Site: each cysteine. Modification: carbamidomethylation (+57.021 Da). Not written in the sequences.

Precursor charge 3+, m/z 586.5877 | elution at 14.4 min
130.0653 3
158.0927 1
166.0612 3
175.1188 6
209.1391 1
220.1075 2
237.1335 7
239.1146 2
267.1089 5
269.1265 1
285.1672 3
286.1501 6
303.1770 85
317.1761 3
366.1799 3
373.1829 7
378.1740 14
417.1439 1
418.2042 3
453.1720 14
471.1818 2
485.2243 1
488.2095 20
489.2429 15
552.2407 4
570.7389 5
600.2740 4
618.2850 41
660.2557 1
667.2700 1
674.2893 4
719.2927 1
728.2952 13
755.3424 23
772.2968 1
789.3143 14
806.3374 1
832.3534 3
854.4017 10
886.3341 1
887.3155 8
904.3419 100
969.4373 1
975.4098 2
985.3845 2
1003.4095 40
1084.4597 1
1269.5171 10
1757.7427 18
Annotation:
| m/z | ion |
|---|---|
| 175.1188 | y(1) |
| 303.1770 | y(2) |
| 418.2042 | y(3) |
| 489.2429 | y(4) |
| 618.2850 | y(5) |
| 755.3424 | y(6) |
| 378.1740 | y(6)^2 |
| 969.4373 | y(8) |
| 485.2243 | y(8)^2 |
| 1084.4597 | y(9) |
| 373.1829 | b(3) |
| 488.2095 | b(4) |
| 674.2893 | b(5) |
| 789.3143 | b(6) |
| 904.3419 | b(7) |
| 1003.4095 | b(8) |
| 570.7389 | b(9)^2 |
| 1269.5171 | b(10) |
| 728.2952 | b(12)^2 |
| 158.0927 | y(1)-NH3 |
| 285.1672 | y(2)-H2O |
| 286.1501 | y(2)-NH3 |
| 600.2740 | y(5)-H2O |
| 471.1818 | b(4)-NH3 |
| 886.3341 | b(7)-H2O |
| 887.3155 | b(7)-NH3 |
| 719.2927 | b(12)-H2O^2 |
| 975.4098 | a(8) |
| 1757.7427 | p |
| 209.1391 | VH-CO internal |
| 237.1335 | VH internal |
| 239.1146 | HE-CO internal |
| 267.1089 | HE internal |
| 366.1799 | VHE internal |
| 453.1720 | HEAD internal |
Plausible peptides:
- RTDDWDDVHEADQR: 0.99
Modifications: none | Elemental formula: C71H104N24O29 | Share of listed intensity explained: 93% | Bonds covered: 11 of 13 | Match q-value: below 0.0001 | Source protein: non-specific serine/threonine protein kinase (SMACR_02921, A0A8S8ZXD3) | Residues: 665-678 | Protein's organism: Sordaria macrospora | Precursor neutral mass: 1756.741 Da

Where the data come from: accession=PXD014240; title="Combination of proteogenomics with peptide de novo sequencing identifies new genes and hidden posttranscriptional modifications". Sample from Sordaria macrospora. Conditions of this sample: strain: R19027 (wild type); genotype: wild type; genome: PRJNA391581; material: mycelium; time: 7 days; medium: BMM liquid medium; method: trypsin digestion, pH 8. Digestion was done with trypsin.